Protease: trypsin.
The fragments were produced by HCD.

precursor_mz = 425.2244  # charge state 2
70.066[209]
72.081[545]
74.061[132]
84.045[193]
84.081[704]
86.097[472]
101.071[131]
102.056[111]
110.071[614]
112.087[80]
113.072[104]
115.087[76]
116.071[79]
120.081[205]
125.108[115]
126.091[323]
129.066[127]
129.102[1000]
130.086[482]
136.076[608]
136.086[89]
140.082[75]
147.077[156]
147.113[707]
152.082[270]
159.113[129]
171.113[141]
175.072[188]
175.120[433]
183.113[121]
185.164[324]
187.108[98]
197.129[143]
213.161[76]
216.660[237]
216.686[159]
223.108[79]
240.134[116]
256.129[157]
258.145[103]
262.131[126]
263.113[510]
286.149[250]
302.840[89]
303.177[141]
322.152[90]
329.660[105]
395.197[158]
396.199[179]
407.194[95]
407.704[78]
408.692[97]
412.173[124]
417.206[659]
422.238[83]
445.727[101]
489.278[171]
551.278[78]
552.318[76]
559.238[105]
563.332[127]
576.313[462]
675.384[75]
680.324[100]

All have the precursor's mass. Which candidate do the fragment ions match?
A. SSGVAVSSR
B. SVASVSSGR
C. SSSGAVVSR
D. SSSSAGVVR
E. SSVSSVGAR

SSVSSVGAR (E). Number of matched b and y ions: 3 for A, 3 for B, 3 for C, 3 for D and 6 for E.

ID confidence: very strong
Peak identities: [(72.081, "V immonium"), (112.087, "R-NH3 immonium"), (147.077, "a2"), (175.072, "b2"), (175.120, "y1"), (256.129, "b3-H2O"), (286.149, "y3-NH3"), (303.177, "y3"), (489.278, "y5"), (576.313, "y6"), (675.384, "y7")]